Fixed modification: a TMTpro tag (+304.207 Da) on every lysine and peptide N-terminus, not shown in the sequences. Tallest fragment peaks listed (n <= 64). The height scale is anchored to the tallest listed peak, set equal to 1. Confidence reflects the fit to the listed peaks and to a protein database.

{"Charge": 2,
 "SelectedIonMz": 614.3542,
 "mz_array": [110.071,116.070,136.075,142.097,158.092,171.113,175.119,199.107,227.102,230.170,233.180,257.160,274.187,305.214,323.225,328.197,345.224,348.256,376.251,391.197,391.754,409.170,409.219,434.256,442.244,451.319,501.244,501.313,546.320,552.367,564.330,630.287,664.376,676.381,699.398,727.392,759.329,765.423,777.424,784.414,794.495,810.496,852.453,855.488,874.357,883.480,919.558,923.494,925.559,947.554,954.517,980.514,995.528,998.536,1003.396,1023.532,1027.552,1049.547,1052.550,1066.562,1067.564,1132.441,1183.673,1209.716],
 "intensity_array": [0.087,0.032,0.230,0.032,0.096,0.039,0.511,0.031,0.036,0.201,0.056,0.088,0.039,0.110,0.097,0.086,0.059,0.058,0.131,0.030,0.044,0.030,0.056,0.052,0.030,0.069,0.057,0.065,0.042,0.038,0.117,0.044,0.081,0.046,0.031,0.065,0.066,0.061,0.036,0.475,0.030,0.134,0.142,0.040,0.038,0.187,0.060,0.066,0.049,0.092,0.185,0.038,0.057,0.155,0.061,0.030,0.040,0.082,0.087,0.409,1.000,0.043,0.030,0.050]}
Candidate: ASTYGVAVR
Confidence in the match: confident
Monoisotopic mass: 1226.6944 Da | Share of listed intensity explained: 45% | Cleavages seen: 8 of 8 | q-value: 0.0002 | From protein: Cingulin (Cgn, P59242) | Position in protein: 42-50 | Measured neutral mass: 1226.694 Da | Stretches of unproven order: none
Explained peaks: 175.119 y1 | 274.187 y2 | 345.224 y3 | 501.313 y5 | 664.376 y6 | 765.423 y7 | 852.453 y8 | 376.251 b1 | 564.330 b3 | 727.392 b4 | 784.414 b5 | 883.480 b6 | 954.517 b7 | 158.092 y1-NH3 | 257.160 y2-NH3 | 328.197 y3-NH3 | 546.320 b3-H2O | 348.256 a1 | 699.398 a4 | 855.488 a6 | 171.113 int(VA) | 391.197 int(YGVA) | 409.170 int(STYG) | 136.075 immonium Y | 305.214 cleaved tag

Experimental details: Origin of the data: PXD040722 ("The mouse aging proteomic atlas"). Sample species: Mus musculus. The protein sample was treated with trypsin for digestion. The instrument in this experiment was Orbitrap Fusion Lumos.